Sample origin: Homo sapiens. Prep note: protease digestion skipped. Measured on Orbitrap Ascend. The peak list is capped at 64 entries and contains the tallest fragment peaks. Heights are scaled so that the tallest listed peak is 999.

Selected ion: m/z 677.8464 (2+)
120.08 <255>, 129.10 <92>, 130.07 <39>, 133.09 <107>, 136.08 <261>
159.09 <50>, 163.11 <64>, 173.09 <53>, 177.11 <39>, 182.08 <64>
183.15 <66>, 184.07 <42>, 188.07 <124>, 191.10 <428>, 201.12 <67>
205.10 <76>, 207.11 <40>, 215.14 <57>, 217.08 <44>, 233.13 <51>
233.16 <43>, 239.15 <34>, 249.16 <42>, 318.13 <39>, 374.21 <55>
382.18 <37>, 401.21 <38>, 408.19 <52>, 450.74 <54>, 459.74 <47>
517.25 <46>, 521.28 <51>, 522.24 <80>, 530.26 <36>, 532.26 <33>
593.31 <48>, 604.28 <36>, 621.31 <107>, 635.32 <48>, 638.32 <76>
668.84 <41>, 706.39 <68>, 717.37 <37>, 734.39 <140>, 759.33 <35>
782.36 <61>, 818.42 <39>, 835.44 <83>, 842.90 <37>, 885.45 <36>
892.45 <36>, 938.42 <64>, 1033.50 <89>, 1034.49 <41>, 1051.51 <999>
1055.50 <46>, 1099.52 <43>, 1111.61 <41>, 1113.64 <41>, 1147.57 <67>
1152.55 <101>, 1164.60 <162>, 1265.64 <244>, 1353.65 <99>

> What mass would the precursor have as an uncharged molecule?
1353.678 Da, which is the difference m/z − 1.00728 multiplied by 2.

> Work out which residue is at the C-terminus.
Residue: alanine (A).

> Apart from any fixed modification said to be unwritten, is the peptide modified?
No modifications to list.

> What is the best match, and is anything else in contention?
LPYFNVTTDITA (confidence 99%)

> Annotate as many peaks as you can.
imm(F) (120.08) | imm(Y) (136.08) | y2-H2O (173.09) | a2 (183.15) | y2 (191.10) | VT internal (201.12) | IT internal (215.14) | TD internal (217.08) | TTD internal (318.13) | b3 (374.21) | y4-H2O (401.21) | PYF internal (408.19) | b4 (521.28) | PYFN internal (522.24) | y6 (621.31) | b5 (635.32) | precursor-H2O++ (668.84) | a6 (706.39) | b6-NH3 (717.37) | b6 (734.39) | b7-NH3 (818.42) | b7 (835.44) | b9-H2O (1033.50) | b9-NH3 (1034.49) | b9 (1051.51) | b10-NH3 (1147.57) | b10 (1164.60) | b11 (1265.64)

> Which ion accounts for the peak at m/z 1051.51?
The peak at m/z 1051.51 belongs to b9, i.e. the first 9 residues (LPYFNVTTD), charge 1+.